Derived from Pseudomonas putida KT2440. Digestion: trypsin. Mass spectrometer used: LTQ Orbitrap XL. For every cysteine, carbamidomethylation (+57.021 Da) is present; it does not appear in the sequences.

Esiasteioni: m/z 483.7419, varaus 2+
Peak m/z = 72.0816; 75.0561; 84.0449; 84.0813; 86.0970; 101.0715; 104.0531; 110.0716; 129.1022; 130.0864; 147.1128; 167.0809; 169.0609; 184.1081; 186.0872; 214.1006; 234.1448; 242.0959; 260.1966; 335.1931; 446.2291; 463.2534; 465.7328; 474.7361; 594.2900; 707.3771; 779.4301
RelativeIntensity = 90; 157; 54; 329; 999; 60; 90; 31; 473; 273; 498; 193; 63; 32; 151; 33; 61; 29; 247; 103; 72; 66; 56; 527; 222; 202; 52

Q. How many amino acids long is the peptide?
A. Length: 8 residues.

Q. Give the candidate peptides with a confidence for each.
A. QMLMQTSK [confident]

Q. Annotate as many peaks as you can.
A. 84.0449 imm. Q-NH3 | 84.0813 imm. K-NH3 | 86.0970 imm. L/I | 101.0715 a1+ | 104.0531 imm. M | 129.1022 y1-H2O+ | 130.0864 y1-NH3+ | 147.1128 y1+ | 234.1448 y2+ | 242.0959 b2-H2O+ | 335.1931 y3+ | 446.2291 y4-NH3+ | 463.2534 y4+ | 474.7361 parent-H2O++ | 594.2900 y5+ | 707.3771 y6+

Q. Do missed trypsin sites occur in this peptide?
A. Zero missed sites.

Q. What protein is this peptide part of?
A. Transcriptional regulator, AraC family (PP_4482, Q88EI1), residues 267 to 274.